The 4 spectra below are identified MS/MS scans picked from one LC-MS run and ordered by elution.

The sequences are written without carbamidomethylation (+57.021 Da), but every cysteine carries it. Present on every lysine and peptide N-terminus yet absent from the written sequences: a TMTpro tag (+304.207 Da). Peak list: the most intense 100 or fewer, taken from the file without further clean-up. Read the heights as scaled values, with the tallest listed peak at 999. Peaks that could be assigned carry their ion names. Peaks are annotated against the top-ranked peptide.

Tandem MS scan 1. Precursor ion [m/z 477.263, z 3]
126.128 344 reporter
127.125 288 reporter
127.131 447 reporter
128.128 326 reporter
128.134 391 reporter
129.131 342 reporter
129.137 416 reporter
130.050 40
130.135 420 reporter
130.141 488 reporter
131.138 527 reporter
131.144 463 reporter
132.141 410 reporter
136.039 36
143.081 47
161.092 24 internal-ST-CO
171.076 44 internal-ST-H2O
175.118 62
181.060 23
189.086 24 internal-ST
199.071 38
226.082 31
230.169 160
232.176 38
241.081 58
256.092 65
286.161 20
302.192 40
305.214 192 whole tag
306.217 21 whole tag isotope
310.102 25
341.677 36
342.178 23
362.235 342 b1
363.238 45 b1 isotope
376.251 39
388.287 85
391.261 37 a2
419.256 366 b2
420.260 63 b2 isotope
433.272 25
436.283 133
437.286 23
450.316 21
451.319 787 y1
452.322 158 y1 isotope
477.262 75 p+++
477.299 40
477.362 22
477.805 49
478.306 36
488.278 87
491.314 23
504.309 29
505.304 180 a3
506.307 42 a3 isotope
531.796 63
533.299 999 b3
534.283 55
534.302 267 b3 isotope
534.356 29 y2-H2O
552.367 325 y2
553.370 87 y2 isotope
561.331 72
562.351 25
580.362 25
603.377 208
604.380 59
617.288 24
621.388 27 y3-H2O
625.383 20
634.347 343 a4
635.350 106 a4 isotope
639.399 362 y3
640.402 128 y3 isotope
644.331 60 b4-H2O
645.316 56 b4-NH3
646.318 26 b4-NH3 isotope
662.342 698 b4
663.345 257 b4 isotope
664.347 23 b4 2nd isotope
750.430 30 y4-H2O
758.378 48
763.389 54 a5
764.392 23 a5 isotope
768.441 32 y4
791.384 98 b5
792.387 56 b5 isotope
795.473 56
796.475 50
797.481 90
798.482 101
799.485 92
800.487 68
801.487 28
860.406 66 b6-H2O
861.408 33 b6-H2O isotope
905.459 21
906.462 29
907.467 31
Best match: GGNEESTK
Conf.: 0.99
Runners-up: -

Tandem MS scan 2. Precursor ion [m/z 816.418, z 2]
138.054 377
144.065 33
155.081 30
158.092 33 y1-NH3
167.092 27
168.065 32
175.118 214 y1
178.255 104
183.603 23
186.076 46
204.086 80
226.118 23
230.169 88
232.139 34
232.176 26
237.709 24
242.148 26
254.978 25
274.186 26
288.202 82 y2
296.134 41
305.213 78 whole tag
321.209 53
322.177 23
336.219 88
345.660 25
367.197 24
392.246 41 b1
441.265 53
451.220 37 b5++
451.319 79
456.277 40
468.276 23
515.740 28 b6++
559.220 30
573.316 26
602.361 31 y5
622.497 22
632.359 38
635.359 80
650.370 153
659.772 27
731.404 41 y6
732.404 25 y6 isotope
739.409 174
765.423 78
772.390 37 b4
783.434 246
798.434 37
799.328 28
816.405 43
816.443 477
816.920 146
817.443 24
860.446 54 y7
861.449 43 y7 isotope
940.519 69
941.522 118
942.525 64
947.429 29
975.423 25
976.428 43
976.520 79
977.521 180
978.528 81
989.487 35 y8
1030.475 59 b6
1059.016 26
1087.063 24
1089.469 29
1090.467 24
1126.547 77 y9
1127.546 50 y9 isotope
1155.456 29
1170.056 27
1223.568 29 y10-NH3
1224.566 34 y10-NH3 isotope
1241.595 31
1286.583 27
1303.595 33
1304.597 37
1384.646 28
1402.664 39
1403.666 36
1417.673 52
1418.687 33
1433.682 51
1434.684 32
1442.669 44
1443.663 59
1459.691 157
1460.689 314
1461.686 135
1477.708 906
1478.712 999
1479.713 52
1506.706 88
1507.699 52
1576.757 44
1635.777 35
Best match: SNHEEEVNTLR
Conf.: 0.90
Runners-up: -

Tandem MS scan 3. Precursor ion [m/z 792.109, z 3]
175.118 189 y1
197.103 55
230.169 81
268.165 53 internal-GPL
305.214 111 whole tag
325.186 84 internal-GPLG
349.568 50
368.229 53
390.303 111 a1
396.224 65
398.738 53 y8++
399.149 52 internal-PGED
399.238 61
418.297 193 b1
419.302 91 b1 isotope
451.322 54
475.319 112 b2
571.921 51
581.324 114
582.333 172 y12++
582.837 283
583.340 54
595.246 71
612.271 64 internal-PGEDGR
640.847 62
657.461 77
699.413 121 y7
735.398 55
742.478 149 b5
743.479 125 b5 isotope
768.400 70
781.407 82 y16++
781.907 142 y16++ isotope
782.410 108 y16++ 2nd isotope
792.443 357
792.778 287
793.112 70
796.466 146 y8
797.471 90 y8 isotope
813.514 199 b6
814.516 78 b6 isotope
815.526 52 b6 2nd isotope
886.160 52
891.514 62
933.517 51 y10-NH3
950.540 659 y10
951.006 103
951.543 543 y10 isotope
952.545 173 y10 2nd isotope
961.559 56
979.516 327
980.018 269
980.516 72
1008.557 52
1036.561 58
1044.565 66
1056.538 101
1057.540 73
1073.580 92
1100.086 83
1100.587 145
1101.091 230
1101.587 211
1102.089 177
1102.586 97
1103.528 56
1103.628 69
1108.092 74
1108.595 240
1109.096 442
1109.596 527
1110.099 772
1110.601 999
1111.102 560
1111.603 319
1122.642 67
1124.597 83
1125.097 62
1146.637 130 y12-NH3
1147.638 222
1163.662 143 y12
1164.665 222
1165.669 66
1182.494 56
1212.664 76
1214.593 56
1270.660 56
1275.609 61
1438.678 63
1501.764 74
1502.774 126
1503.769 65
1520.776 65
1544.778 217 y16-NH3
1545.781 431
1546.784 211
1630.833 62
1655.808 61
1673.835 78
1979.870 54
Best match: LGPLGAPGEDGRPGPPGSIGIR
Conf.: 0.90
Runners-up: -

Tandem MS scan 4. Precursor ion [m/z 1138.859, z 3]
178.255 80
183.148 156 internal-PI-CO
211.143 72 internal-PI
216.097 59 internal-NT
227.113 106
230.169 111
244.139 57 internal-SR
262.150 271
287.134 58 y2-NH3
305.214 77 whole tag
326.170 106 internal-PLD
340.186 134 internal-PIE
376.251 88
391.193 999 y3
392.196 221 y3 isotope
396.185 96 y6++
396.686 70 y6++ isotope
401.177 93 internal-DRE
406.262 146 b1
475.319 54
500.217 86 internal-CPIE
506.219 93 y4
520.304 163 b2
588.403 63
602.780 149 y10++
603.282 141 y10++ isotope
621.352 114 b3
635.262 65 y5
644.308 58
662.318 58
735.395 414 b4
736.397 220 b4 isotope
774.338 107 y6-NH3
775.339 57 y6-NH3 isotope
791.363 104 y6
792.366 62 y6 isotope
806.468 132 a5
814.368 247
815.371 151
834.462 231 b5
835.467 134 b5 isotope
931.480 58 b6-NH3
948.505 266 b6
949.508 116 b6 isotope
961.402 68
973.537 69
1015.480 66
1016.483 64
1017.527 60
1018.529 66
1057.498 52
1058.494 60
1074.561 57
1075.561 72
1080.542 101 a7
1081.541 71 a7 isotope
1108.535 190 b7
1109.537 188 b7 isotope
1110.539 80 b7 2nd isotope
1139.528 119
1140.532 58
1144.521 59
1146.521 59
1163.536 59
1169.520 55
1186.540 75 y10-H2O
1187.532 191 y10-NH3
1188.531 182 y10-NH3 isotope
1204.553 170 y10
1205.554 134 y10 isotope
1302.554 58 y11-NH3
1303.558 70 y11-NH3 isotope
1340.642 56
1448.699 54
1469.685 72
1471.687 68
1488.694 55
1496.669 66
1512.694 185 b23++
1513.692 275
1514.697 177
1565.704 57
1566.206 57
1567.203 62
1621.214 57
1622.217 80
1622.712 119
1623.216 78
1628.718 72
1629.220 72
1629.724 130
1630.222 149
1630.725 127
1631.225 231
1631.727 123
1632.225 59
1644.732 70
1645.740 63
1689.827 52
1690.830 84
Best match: TNTNVNCPIECFMPLDVQADREDSRE
Conf.: 0.99
Runners-up: -

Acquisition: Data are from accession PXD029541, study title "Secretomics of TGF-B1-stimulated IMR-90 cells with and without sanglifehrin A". Sampled organism(s): Homo sapiens. The sample: strain: IMR-90; material: lung fibroblast culture supernatant (secretome); method: TMT multiplexed, Orbitrap Fusion Lumos; extract: tryptic peptides. The proteins had been digested by trypsin.